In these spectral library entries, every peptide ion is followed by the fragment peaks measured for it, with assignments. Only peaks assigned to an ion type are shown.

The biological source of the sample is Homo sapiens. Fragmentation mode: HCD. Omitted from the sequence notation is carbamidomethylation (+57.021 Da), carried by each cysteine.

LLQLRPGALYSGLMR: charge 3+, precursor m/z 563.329
136.076(190) immonium Y
158.092(20) y(1)-NH3
175.119(119) y(1)
199.180(437) a(2)
227.175(126) b(2)
242.150(34) internal LQ
289.132(26) y(2)-NH3
306.159(27) y(2)
355.232(32) b(3)
398.252(38) internal QLR
425.268(11) b(8)^2+
425.768(11) b(8)^2+ 13C
476.264(100) y(4)
511.333(12) internal LQLR
532.781(27) y(10)^2+
610.830(68) y(11)^2+
624.417(20) b(5)
667.374(289) y(12)^2+
722.397(116) y(13)-H2O^2+
722.893(219) y(13)-NH3^2+
726.359(173) y(6)
731.402(1000) y(13)^2+
787.944(280) y(14)^2+
821.538(31) a(8)
839.447(19) y(7)
849.533(89) b(8)
934.612(29) a(9)
962.614(82) b(9)
1064.558(121) y(10)
Estimated confidence: 99%

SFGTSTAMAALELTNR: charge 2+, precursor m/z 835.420
120.081(114) immonium F
175.119(133) y(1)
207.113(536) a(2)
235.109(205) b(2)
289.161(95) y(2)
292.129(101) b(3)
375.168(115) b(4)-H2O
390.212(108) y(3)
503.297(144) y(4)
632.338(422) y(5)
745.421(427) y(6)
816.459(747) y(7)
887.503(1000) y(8)
1018.543(662) y(9)
1089.579(676) y(10)
1190.618(197) y(11)
1277.660(334) y(12)
1278.654(359) y(12) 13C
1435.704(128) y(14)
Estimated confidence: 99%

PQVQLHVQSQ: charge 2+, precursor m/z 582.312
101.071(319) immonium Q
110.071(443) immonium H
130.049(172) y(1)-NH3
147.076(392) y(1)
198.123(223) a(2)
216.097(82) y(2)-H2O
217.082(71) y(2)-NH3
226.118(1000) b(2)
228.133(161) internal QV
234.107(548) y(2)
325.185(236) b(3)
344.154(170) y(3)-H2O
345.140(71) y(3)-NH3
352.196(106) b(6)^2+
362.166(68) y(3)
453.243(98) b(4)
461.235(63) y(4)
465.758(284) b(8)^2+
478.275(245) internal VQLH
500.266(76) b(9)-H2O^2+
566.324(81) b(5)
573.791(217) parent-NH3^2+
598.292(238) y(5)
703.385(377) b(6)
711.373(91) y(6)
802.447(245) b(7)
839.437(96) y(7)
921.473(62) y(8)-NH3
930.511(80) b(8)
938.502(356) y(8)
1066.556(91) y(9)
Estimated confidence: 99%

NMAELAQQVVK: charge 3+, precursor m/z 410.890
129.103(346) y(1)-H2O
130.087(311) y(1)-NH3
147.113(762) y(1)
173.093(113) internal AE-CO
200.104(103) internal AQ
200.139(26) internal QV-CO
201.087(252) internal AE
218.096(380) a(2)
228.134(45) internal QV
229.065(44) b(2)-NH3
246.091(597) b(2)
246.181(393) y(2)
257.125(41) internal QQ
300.103(44) b(3)-NH3
301.186(42) y(5)^2+
314.171(219) internal AEL
317.129(279) b(3)
327.201(29) internal QVV
328.162(44) internal AQQ
332.125(44) internal MAE
336.705(28) y(6)^2+
345.250(328) y(3)
393.250(134) y(7)^2+
418.175(43) a(4)
428.162(33) b(4)-H2O
429.145(57) b(4)-NH3
446.171(721) b(4)
455.299(133) y(4)-H2O
456.282(257) y(4)-NH3
473.309(478) y(4)
531.262(45) a(5)
542.231(121) b(5)-NH3
559.252(483) b(5)
584.342(631) y(5)-NH3
601.368(1000) y(5)
613.269(94) b(6)-NH3
630.295(114) b(6)
655.379(164) y(6)-NH3
672.401(450) y(6)
785.477(302) y(7)
886.413(32) b(8)
985.483(35) b(9)
Estimated confidence: 99%